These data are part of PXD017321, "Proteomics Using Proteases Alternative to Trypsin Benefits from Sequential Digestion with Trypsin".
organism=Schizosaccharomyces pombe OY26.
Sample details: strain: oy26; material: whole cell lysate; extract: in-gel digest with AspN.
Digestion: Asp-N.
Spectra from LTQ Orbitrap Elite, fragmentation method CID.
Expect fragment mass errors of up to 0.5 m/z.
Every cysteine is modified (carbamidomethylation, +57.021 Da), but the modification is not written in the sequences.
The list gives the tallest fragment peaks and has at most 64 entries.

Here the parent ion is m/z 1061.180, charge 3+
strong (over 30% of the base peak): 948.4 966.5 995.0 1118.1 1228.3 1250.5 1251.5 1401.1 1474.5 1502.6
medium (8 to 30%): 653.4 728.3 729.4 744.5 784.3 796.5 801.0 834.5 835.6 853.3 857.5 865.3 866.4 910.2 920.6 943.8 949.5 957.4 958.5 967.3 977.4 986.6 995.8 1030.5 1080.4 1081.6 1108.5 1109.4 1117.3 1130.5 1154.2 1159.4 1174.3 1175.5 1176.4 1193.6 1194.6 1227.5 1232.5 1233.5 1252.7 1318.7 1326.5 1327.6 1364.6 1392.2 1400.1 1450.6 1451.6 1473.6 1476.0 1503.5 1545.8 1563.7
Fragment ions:
y6 728.3
y7 +H 865.3
y9 +NT 1080.4
y10 +L 1193.6
y11 +G 1250.5
y13 +SL 1450.6
y14 +I 1563.7
y21(2+) 1174.3
b8 948.4
b15(2+) 866.4
b16(2+) +S 910.2
b18(2+) +LG 995.0
b21(2+) +LNT 1159.4
b22(2+) +H 1227.5
b24(2+) +PT 1326.5
b25(2+) +F 1400.1
b27(2+) +FG 1502.6
y10-H2O 1175.5
y11-H2O 1232.5
b15-H2O(2+) 857.5
y8 or b17(2+) 966.5
b20(2+) or y20-H2O(2+) 1108.5
y6 M+1 729.4
b8 M+1 949.5
y9 M+1 1081.6
y10-H2O M+1 1176.4
y10 M+1 1194.6
y11 M+1 1251.5
y13 M+1 1451.6
Match: DVRGFPYIPDEDTIISLGLNTHPTFFGC (0.99)
PTMs: only the fixed ones
Monoisotopic mass: 3180.5226 Da
Bond coverage: 13 of 27
Protein's organism: Schizosaccharomyces pombe
Residues the ladder does not order: D1-Y7, P9-I14, N20-T21, P23-T24, F26-G27